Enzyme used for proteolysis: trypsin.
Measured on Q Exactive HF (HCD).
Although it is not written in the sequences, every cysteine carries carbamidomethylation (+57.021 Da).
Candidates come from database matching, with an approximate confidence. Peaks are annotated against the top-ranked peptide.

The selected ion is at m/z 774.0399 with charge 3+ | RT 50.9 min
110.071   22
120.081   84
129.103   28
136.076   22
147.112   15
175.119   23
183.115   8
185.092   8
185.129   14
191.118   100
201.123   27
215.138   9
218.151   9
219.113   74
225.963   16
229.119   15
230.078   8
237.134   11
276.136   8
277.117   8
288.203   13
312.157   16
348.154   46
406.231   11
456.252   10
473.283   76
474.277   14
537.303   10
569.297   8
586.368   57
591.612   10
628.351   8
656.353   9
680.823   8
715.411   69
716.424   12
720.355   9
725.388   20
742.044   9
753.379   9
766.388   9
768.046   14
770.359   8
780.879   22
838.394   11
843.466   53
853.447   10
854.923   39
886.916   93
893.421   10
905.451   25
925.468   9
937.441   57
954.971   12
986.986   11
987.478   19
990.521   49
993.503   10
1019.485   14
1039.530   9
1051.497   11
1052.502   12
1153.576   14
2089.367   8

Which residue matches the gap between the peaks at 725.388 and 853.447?
The gap amounts to 128.059; the matching residue is glutamine (Q) at residue mass 128.059.

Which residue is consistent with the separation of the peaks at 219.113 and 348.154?
The residue mass of glutamate (E) is 129.043, which matches the gap of 129.041.

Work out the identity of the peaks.
110.071 immonium H, 120.081 immonium F, 129.103 y1-H2O, 136.076 immonium Y, 147.112 y1, 191.118 a2, 201.123 y2-NH3, 218.151 y2, 219.113 b2, 229.119 int EV, 277.117 int FE, 348.154 b3, 406.231 y4, 569.297 y5, 725.388 y7, 768.046 precursor-H2O^3, 780.879 y13^2, 838.394 y14^2, 853.447 y8, 854.923 y15-CH4SO^2, 886.916 y15^2, 905.451 y16-CH4SO^2, 937.441 y16^2, 986.986 y17^2, 1051.497 y18^2, 1153.576 y10

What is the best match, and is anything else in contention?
{"AFEVTPDFM[Oxidation]LYHQGVYTSAK": "almost certain"}

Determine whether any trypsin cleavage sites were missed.
The peptide contains none.

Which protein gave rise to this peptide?
Cathepsin H (ctsh, A0A8D3CIQ5), residues 242 to 261 (other genes whose proteins hold it: 2).